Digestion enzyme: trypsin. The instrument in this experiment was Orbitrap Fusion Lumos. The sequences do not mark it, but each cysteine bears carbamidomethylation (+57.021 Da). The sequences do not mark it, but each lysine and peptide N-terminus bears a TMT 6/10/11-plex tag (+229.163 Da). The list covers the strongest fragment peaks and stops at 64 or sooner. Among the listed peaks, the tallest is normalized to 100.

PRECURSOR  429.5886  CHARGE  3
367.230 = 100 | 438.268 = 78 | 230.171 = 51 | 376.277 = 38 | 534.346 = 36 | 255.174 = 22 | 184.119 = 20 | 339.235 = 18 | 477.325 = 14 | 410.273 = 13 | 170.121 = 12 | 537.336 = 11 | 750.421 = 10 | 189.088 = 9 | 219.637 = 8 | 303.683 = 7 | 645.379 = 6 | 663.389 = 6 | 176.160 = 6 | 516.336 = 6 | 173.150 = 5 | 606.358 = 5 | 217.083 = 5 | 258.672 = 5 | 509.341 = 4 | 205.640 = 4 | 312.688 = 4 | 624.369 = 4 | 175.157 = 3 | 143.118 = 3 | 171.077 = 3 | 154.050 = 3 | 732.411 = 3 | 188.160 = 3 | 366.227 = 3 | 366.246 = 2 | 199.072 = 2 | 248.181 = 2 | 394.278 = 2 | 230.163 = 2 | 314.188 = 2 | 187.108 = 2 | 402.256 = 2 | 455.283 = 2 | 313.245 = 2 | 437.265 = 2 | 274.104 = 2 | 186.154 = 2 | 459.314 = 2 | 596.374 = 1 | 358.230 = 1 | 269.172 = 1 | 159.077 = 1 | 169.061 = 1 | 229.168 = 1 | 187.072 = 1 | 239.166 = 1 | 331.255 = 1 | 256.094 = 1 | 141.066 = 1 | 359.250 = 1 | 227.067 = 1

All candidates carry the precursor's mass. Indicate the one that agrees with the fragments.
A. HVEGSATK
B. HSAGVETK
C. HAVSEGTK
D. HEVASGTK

C - HAVSEGTK. Number of matched b and y ions: 5 for A, 7 for B, 14 for C and 6 for D.

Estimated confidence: 0.99
Peak labels: {"141.066": "int GT-H2O", "159.077": "int GT", "169.061": "int EG-H2O", "184.119": "b1(2+)", "187.072": "int EG", "187.108": "int VS", "189.088": "int SE-CO", "199.072": "int SE-H2O", "217.083": "int SE", "219.637": "b2(2+)", "230.163": "y2-H2O(2+)", "230.171": "tag ion", "239.166": "y2(2+)", "256.094": "int SEG-H2O", "258.672": "y3-H2O(2+)", "269.172": "b3(2+)", "274.104": "int SEG", "303.683": "b4-H2O(2+)", "312.688": "b4(2+)", "339.235": "a1", "359.250": "y1-NH3", "367.230": "b1", "376.277": "y1", "410.273": "a2", "438.268": "b2", "459.314": "y2-H2O", "477.325": "y2", "509.341": "a3", "516.336": "y3-H2O", "534.346": "y3", "537.336": "b3", "596.374": "a4", "606.358": "b4-H2O", "624.369": "b4", "645.379": "y4-H2O", "663.389": "y4", "732.411": "y5-H2O", "750.421": "y5"}